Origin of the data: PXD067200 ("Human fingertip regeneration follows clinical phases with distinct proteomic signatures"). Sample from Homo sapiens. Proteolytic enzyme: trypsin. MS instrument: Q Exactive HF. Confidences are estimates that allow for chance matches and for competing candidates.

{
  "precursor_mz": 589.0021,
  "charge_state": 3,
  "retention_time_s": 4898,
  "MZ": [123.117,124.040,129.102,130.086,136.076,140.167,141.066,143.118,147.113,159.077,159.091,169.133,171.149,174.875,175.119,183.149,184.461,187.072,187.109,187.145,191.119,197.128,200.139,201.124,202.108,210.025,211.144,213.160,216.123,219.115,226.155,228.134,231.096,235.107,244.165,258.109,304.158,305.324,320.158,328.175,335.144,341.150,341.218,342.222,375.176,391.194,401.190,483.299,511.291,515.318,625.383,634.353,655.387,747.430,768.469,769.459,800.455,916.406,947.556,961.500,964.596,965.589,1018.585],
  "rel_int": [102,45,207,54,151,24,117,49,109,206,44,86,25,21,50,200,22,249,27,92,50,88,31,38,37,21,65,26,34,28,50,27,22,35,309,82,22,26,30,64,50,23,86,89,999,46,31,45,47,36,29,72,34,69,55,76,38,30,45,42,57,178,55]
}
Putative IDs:
#1 GEAFTLKATVLNYLPK 99%
PTMs: none
Molecular formula: C83H133N19O23
Cleavages seen: 8 of 15
Neutral mass: 1763.984 Da
Residues the ladder does not order: G1-E2, F4-K7, T9-V10, N12-L14
Matched peaks:
- 129.102: y1-H2O
- 130.086: y1-NH3
- 136.076: Y immonium
- 147.113: y1
- 159.077: a2
- 187.072: b2
- 226.155: y2-H2O
- 244.165: y2
- 258.109: b3
- 320.158: int(AFT)
- 391.194: int(LNY)
- 634.353: y5
- 747.430: y6
- 947.556: y8
- 1018.585: y9